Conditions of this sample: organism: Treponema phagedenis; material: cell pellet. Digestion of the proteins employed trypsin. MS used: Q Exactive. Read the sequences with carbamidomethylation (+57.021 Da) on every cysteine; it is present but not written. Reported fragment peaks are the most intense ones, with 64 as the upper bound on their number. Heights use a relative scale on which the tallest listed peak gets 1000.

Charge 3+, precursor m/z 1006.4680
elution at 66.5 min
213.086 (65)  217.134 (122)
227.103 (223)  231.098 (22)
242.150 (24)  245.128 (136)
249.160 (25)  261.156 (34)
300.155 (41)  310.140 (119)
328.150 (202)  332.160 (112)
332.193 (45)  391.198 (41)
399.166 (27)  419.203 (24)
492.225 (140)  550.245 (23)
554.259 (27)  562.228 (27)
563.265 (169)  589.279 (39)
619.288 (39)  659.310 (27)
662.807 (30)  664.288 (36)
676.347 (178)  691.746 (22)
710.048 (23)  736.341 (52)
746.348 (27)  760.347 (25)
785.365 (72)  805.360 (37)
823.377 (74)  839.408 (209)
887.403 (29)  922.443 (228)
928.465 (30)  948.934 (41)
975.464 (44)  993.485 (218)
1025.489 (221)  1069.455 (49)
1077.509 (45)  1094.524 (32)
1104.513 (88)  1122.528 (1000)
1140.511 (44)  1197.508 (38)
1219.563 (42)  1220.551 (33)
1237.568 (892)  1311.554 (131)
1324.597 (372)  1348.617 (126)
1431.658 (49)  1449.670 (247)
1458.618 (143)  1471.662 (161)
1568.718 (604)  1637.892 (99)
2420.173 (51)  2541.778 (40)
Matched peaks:
m/z 261.156: y2
m/z 332.193: y3
m/z 492.225: y4
m/z 563.265: y5
m/z 676.347: y6
m/z 839.408: y7
m/z 1025.489: y8
m/z 1140.511: y9
m/z 1237.568: y10
m/z 619.288: y10++
m/z 1324.597: y11
m/z 662.807: y11++
m/z 1471.662: y12
m/z 1568.718: y13
m/z 589.279: b6
m/z 736.341: b7
m/z 823.377: b8
m/z 922.443: b9
m/z 993.485: b10
m/z 1122.528: b11
m/z 1219.563: b12
m/z 1348.617: b13
m/z 1449.670: b14
m/z 659.310: y6-NH3
m/z 1220.551: y10-NH3
m/z 805.360: b8-H2O
m/z 975.464: b10-H2O
m/z 1104.513: b11-H2O
m/z 1431.658: b14-H2O
m/z 1094.524: a11
m/z 213.086: PD internal
m/z 217.134: PF-CO internal
m/z 227.103: EP internal
m/z 231.098: ET internal
m/z 245.128: PF internal
m/z 300.155: VAE internal
m/z 310.140: PET-H2O internal
m/z 328.150: PET internal
m/z 332.160: PFS internal
m/z 399.166: PDW internal
m/z 562.228: PDWY internal
m/z 746.348: PDWYLA internal
Putative peptide: KGMGSQFSVAEPETPFSPDWYLACANK
Match confidence: 99%
Calculated mass: 3016.3735 Da | Matched intensity: 86% | Bond coverage: 20 of 26 | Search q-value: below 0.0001 | From protein: Pyridoxal-phosphate dependent enzyme (FUT82_16045, A0AAE6IVY3) | Residues whose order the peaks leave open: K1-Q6, N26-K27